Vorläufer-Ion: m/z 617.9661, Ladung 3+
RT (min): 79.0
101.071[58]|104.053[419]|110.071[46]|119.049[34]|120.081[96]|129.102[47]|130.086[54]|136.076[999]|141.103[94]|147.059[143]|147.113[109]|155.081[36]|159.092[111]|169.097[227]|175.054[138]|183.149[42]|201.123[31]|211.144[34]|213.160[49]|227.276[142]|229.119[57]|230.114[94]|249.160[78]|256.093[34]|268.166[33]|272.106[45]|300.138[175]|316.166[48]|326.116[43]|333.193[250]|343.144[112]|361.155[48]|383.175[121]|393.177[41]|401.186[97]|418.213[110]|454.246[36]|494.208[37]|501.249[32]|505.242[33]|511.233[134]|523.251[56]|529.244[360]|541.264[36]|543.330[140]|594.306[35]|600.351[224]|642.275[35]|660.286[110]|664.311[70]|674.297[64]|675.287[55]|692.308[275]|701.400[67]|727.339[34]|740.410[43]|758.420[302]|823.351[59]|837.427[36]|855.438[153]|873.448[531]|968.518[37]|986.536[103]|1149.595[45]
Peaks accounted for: 147.113 is y(1); 333.193 is y(2); 543.330 is y(4); 600.351 is y(5); 701.400 is y(6); 758.420 is y(7); 873.448 is y(8); 986.536 is y(9); 1149.595 is y(10); 175.054 is b(1); 272.106 is b(2); 343.144 is b(3); 129.102 is y(1)-18; 130.086 is y(1)-17; 316.166 is y(2)-17; 740.410 is y(7)-18; 855.438 is y(8)-18; 968.518 is y(9)-18; 147.059 is a(1); 141.103 is internal PA-28; 155.081 is internal GP; 169.097 is internal PA; 183.149 is internal PL-28; 201.123 is internal ID-28; 211.144 is internal PL; 229.119 is internal ID; 230.114 is internal TQ; 268.166 is internal GPL; 300.138 is internal PAM; 361.155 is internal MTQ; 393.177 is internal TQY; 401.186 is internal PAMT; 454.246 is internal GPLW; 529.244 is internal PAMTQ; 692.308 is internal PAMTQY; 101.071 is Imm-Q; 104.053 is Imm-M; 136.076 is Imm-Y; 159.092 is Imm-W
Candidate: [Carbamyl]-MPAMTQYIDGTGPLWK
Assignment confidence: 90%
Chemical formula: C83H126N20O24S2 | Monoisotopic mass: 1850.8695 Da | Precursor mass error: +3.7 ppm | Bonds covered: 12 of 15 | Order not shown by the fragments: M4-Q6, P13-L14

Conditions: The digest was prepared with trypsin. Fragmentation = HCD.